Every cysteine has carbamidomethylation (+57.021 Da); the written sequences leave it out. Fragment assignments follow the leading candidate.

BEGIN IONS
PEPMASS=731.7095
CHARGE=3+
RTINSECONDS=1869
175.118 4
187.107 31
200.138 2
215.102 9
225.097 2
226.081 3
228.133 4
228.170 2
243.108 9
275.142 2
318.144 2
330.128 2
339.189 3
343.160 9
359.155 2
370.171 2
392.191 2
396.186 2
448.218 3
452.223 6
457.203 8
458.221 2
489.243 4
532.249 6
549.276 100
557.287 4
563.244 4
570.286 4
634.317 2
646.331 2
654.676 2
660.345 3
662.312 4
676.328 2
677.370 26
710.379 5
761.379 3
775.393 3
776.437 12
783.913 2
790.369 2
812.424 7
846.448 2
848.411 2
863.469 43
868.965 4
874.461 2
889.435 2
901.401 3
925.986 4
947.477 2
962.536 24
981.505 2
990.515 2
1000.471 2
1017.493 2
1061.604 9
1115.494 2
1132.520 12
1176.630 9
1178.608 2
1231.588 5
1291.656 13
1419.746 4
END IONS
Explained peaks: 175.118 = y1 +R; 452.223 = y4 +GYG; 549.276 = y5 +P; 275.142 = y5 2+; 677.370 = y6 +K; 339.189 = y6 2+; 776.437 = y7 +V; 863.469 = y8 +S; 962.536 = y9 +V; 1061.604 = y10 +V; 1176.630 = y11 +D; 1291.656 = y12 +D; 646.331 = y12 2+; 1419.746 = y13 +K; 710.379 = y13 2+; 783.913 = y14 2+ +F; 812.424 = y15 2+ +G; 868.965 = y16 2+ +L; 925.986 = y17 2+ +N; 215.102 = b2 +DV; 343.160 = b3 +Q; 457.203 = b4 +N; 570.286 = b5 +L; 1017.493 = b9; 1132.520 = b10 +D; 1231.588 = b11 +V; 981.505 = b18 2+; 532.249 = y5-NH3; 660.345 = y6-NH3; 846.448 = y8-NH3; 775.393 = y14-NH3 2+; 1000.471 = b9-NH3; 1115.494 = b10-NH3; 187.107 = a2; 200.138 = internal VQ-CO; 228.133 = internal VQ; 228.170 = internal VK; 243.108 = internal QN; 318.144 = internal PGY; 330.128 = internal DDV; 359.155 = internal KDD; 448.218 = internal GFKD; 458.221 = internal KDDV
Suggested sequence: DVQNLGFKDDVVSVKPGYGR 0.99
Elemental formula: C97H153N27O31
Calculated monoisotopic mass: 2192.1226 Da
Mass error: -7.2 ppm
Explained intensity: 88%
Protein: Large ribosomal subunit protein bL9 (rplI, A5FE75)
Location: 8-27
Organism: Flavobacterium johnsoniae
Precursor neutral mass: 2192.107 Da
Peptide ends: one end was not made by the enzyme
Stretches of unproven order: D1-V2, G17-Y18

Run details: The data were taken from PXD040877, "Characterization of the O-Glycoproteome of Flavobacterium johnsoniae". The sample under study is from Flavobacterium johnsoniae UW101. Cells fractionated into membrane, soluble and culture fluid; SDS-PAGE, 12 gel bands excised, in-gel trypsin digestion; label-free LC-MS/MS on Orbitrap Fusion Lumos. Experimental condition: strain: UW101; material: soluble fraction; extract: SDS-PAGE gel bands, trypsin digest. The protease used was trypsin. Which instrument? Orbitrap Fusion Lumos.